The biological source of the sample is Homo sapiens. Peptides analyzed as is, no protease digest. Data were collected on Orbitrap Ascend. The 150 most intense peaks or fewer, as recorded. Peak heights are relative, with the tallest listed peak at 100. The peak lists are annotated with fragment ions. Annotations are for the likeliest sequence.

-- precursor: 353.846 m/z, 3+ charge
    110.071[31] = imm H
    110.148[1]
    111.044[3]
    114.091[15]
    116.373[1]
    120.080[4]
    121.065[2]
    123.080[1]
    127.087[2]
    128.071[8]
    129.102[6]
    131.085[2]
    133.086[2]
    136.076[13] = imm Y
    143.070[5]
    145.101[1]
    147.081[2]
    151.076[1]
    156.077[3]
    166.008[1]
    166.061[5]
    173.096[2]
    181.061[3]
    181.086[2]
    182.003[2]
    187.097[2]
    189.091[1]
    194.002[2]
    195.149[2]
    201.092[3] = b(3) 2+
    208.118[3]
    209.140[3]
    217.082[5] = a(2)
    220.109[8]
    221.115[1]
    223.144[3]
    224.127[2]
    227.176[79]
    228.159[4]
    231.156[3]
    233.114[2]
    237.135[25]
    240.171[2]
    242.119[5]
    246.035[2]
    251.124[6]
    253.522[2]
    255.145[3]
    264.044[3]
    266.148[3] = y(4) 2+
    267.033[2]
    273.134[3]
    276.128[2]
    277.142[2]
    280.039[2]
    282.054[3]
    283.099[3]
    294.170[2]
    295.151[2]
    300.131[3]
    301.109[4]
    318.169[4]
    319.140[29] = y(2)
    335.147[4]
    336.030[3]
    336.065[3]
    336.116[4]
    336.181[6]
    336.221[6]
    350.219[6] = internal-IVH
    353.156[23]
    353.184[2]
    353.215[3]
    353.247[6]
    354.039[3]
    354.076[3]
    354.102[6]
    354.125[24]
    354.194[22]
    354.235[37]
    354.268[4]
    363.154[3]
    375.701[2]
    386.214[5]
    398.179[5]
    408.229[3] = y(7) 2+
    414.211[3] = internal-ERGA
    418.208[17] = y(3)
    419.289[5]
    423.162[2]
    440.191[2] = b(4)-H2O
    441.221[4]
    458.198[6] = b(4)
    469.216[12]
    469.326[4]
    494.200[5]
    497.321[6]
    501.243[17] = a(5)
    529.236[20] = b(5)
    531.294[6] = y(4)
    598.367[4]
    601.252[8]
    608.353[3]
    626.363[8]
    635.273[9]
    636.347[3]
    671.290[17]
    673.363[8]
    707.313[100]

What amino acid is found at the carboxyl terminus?
Tyrosine [Y].

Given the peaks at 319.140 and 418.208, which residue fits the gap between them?
A gap of 99.068 fits valine (V), residue mass 99.068.

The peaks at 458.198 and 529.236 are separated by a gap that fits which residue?
The match is alanine (A): gap 71.038, residue mass 71.037.

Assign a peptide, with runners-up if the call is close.
DERGAIVHY
How sure: confident

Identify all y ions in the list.
y2, y3, y4 and y7.